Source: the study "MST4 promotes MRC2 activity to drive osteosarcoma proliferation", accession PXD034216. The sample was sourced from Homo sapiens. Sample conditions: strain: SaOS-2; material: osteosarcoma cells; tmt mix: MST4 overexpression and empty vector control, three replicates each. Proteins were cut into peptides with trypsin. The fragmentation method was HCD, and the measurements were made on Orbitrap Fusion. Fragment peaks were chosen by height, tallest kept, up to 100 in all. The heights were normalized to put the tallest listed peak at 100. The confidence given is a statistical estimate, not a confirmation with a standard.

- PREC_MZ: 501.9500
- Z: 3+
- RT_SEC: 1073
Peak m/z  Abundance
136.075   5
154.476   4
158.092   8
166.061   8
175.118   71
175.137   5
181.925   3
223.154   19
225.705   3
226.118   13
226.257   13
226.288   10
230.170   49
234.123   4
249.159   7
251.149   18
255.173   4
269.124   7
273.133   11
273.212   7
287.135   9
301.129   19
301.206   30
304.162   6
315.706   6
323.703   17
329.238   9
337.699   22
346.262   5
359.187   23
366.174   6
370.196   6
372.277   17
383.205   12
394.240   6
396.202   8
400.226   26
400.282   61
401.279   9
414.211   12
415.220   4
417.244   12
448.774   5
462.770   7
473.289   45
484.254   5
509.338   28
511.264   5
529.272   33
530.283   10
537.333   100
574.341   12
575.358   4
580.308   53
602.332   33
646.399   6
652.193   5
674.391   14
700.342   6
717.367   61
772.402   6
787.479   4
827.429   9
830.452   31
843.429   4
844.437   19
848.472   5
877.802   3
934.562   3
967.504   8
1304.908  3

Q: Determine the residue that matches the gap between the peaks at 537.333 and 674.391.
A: Gap 137.058: histidine (H), residue mass 137.059.

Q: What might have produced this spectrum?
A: [TMT6plex]-AVHHLHYIER (secure)

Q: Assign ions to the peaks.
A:
* 136.08 = imm(Y)
* 158.09 = y1-NH3
* 175.12 = y1
* 223.15 = internal-HL-CO
* 230.17 = whole tag
* 251.15 = internal-HL
* 273.13 = internal-HY-CO
* 273.21 = a1
* 287.14 = y2-NH3
* 301.13 = internal-HY
* 301.21 = b1
* 304.16 = y2
* 337.70 = b4 2+
* 359.19 = y5 2+
* 372.28 = a2
* 394.24 = b5 2+
* 414.21 = internal-LHY
* 417.24 = y3
* 462.77 = b6 2+
* 484.25 = y7 2+
* 509.34 = a3
* 537.33 = b3
* 580.31 = y4
* 646.40 = a4
* 674.39 = b4
* 700.34 = y5-NH3
* 717.37 = y5
* 787.48 = b5
* 830.45 = y6
* 967.50 = y7